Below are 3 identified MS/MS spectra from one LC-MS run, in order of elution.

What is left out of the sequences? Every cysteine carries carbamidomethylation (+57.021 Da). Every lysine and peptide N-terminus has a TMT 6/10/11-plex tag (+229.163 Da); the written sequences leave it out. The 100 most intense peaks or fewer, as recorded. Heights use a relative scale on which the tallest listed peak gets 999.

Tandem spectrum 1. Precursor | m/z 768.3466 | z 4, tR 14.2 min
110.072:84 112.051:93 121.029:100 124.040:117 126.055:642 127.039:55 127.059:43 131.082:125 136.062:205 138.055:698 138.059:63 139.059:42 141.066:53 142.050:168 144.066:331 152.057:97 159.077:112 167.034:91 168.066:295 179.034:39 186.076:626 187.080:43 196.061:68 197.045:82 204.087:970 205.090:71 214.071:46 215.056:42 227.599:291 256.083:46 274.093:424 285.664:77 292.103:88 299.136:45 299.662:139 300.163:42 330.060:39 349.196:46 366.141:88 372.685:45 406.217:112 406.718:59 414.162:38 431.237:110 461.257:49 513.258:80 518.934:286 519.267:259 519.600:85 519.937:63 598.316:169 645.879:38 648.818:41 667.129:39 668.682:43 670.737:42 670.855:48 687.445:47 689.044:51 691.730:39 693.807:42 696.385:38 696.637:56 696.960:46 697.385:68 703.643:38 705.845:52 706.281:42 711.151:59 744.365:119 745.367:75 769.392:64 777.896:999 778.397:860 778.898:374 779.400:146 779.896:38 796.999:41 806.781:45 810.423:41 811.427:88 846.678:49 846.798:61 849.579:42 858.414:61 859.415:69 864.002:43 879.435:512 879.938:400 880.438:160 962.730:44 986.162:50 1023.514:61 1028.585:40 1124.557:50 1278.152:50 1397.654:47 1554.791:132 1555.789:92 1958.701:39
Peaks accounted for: y4 = 431.24 | y7 = 744.37 | y7^2 = 372.69 | y8 = 858.41 | b3 = 461.26 | b4 = 598.32 | b4^2 = 299.66 | b5 = 697.39 | b5^2 = 349.20 | b6 = 811.43 | b6^2 = 406.22 | b9 = 1124.56 | ox HexNAc fragment = 138.06 | ox HexNAc fragment = 144.07 | ox HexNAc-2H2O = 168.07 | ox HexNAc-H2O = 186.08 | ox HexNAc = 204.09 | ox NeuAc-H2O = 274.09 | ox NeuAc = 292.10 | ox HexHexNAc = 366.14 | Y0^3 = 518.93 | Y0^2 = 777.90 | Y1^2 = 879.44 | Y0 = 1554.79 | immonium H = 110.07 | ox HexNAc fragment M+1 = 139.06 | ox HexNAc-H2O M+1 = 187.08 | ox HexNAc M+1 = 205.09 | b4^2 M+1 = 300.16 | b6^2 M+1 = 406.72 | Y0^3 M+1 = 519.27 | Y0^3 M+2 = 519.60 | Y0^3 M+3 = 519.94 | y7 M+1 = 745.37 | Y0^2 M+1 = 778.40 | Y0^2 M+2 = 778.90 | Y0^2 M+3 = 779.40 | Y1^2 M+1 = 879.94 | Y1^2 M+2 = 880.44 | Y0 M+1 = 1555.79
Top candidate: GSSHVNPTDANAR with O-linked sugar of composition HexNAc3Hex2NeuAc2 (+1515.535 Da) (unlocalised) 90%

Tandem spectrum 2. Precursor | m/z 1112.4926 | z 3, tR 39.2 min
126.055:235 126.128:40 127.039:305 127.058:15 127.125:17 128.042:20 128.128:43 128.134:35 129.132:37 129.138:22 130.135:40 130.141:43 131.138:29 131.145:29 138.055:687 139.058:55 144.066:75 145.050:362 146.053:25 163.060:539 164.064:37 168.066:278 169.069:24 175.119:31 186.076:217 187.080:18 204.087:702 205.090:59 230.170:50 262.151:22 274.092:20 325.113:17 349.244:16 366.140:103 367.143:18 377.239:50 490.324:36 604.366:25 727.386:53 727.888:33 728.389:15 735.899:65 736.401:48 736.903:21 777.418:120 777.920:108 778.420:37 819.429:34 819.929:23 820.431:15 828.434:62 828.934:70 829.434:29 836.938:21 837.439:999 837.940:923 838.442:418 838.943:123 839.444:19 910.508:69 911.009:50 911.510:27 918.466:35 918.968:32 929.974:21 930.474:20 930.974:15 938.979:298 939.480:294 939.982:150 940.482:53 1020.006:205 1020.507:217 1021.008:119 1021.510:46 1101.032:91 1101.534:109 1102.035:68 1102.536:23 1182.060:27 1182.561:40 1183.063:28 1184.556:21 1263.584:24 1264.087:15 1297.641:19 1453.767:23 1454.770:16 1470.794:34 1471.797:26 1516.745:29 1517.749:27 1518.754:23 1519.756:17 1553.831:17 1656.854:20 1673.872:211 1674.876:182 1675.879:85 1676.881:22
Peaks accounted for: y1 = 175.12 | y2 = 262.15 | b1 = 377.24 | b2 = 490.32 | b3 = 604.37 | a1 = 349.24 | ox HexNAc fragment = 138.06 | ox HexNAc fragment = 144.07 | ox HexNAc-2H2O = 168.07 | ox HexNAc-H2O = 186.08 | ox HexNAc = 204.09 | ox HexHexNAc = 366.14 | Y0^2 = 735.90 | Y1^2 = 837.44 | Y2^2 = 938.98 | Y3^2 = 1020.01 | Y4^2 = 1101.03 | Y5^2 = 1182.06 | Y0 = 1470.79 | Y1 = 1673.87 | tag ion = 230.17 | reporter ion = 126.13 | reporter ion = 127.13 | reporter ion = 128.13 | reporter ion = 128.13 | reporter ion = 129.13 | reporter ion = 129.14 | reporter ion = 130.14 | reporter ion = 130.14 | reporter ion = 131.14 | reporter ion = 131.15 | ox HexNAc fragment M+1 = 139.06 | ox HexNAc-2H2O M+1 = 169.07 | ox HexNAc-H2O M+1 = 187.08 | ox HexNAc M+1 = 205.09 | ox HexHexNAc M+1 = 367.14 | Y0^2 M+1 = 736.40 | Y0^2 M+2 = 736.90 | Y1^2 M+1 = 837.94 | Y1^2 M+2 = 838.44 | Y1^2 M+3 = 838.94 | Y2^2 M+1 = 939.48 | Y2^2 M+2 = 939.98 | Y2^2 M+3 = 940.48 | Y3^2 M+1 = 1020.51 | Y3^2 M+2 = 1021.01 | Y3^2 M+3 = 1021.51 | Y4^2 M+1 = 1101.53 | Y4^2 M+2 = 1102.04 | Y4^2 M+3 = 1102.54 | Y5^2 M+1 = 1182.56 | Y5^2 M+2 = 1183.06 | Y0 M+1 = 1471.80 | Y1 M+1 = 1674.88 | Y1 M+2 = 1675.88 | Y1 M+3 = 1676.88
Top candidate: FINYNQTVSR, glycosylated (about 1865 Da of glycan, composition uncertain) 90%

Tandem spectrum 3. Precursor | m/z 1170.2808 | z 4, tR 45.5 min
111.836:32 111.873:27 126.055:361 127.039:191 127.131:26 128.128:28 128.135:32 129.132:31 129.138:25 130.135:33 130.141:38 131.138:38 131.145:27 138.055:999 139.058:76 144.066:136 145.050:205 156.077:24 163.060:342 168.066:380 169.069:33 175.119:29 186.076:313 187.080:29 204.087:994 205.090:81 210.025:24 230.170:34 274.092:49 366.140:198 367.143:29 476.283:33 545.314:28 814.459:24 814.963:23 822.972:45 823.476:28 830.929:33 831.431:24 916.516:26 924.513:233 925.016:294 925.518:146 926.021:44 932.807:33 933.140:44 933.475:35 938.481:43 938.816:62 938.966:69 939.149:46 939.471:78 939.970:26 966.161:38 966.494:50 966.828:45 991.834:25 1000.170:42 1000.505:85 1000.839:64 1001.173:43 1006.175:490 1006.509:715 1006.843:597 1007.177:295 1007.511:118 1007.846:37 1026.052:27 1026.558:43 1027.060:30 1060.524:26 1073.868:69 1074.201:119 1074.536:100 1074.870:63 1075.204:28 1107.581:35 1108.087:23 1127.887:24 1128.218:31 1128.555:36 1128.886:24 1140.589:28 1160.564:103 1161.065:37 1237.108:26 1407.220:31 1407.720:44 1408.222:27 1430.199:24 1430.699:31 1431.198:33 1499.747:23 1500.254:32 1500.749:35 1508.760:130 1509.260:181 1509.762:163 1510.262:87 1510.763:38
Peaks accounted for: y1 = 175.12 | y4 = 476.28 | b3 = 545.31 | b13^2 = 830.93 | b15^2 = 938.97 | b19-H2O^2 = 1160.56 | ox HexNAc fragment = 138.06 | ox HexNAc fragment = 144.07 | ox HexNAc-2H2O = 168.07 | ox HexNAc-H2O = 186.08 | ox HexNAc = 204.09 | ox HexHexNAc = 366.14 | Y0^3 = 938.48 | Y1^3 = 1006.18 | Y2^3 = 1073.87 | Y3^3 = 1127.89 | Y0^2 = 1407.22 | Y1^2 = 1508.76 | tag ion = 230.17 | reporter ion = 127.13 | reporter ion = 128.13 | reporter ion = 128.14 | reporter ion = 129.13 | reporter ion = 129.14 | reporter ion = 130.14 | reporter ion = 130.14 | reporter ion = 131.14 | reporter ion = 131.15 | ox HexNAc fragment M+1 = 139.06 | ox HexNAc-2H2O M+1 = 169.07 | ox HexNAc-H2O M+1 = 187.08 | ox HexNAc M+1 = 205.09 | ox HexHexNAc M+1 = 367.14 | b13^2 M+1 = 831.43 | Y0^3 M+1 = 938.82 | Y0^3 M+2 = 939.15 | b15^2 M+1 = 939.47 | b15^2 M+2 = 939.97 | Y1^3 M+1 = 1006.51 | Y1^3 M+2 = 1006.84 | Y1^3 M+3 = 1007.18 | Y2^3 M+1 = 1074.20 | Y2^3 M+2 = 1074.54 | Y2^3 M+3 = 1074.87 | Y3^3 M+1 = 1128.22 | Y3^3 M+2 = 1128.56 | Y3^3 M+3 = 1128.89 | b19-H2O^2 M+1 = 1161.07 | Y0^2 M+1 = 1407.72 | Y0^2 M+2 = 1408.22 | Y1^2 M+1 = 1509.26 | Y1^2 M+2 = 1509.76 | Y1^2 M+3 = 1510.26
Top candidate: SLDRHLYTTTGGETDFTNVTSLR plus an N-glycan near 1865 Da; its composition is open 90%

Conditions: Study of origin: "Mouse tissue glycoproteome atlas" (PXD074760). The sample was taken from Mus musculus. This study builds a tissue-resolved N-glycoproteome and proteome atlas of adult male and female C57BL/6N mice across 19 tissues to find sex-linked glycosylation differences. For each tissue, digests from five male and five female mice plus a pooled reference were TMT11plex-labelled, then analysed as HILIC-enriched glycopeptide and unenriched peptide fractions. Sample conditions: strain: C57BL/6N; material: small intestine; extract: glycopeptide enriched (ZIC-HILIC); sex: 5 male and 5 female mice plus pooled reference in one TMT set. Cleaved with trypsin. Precursors were fragmented using HCD; instrument: Orbitrap Exploris 240.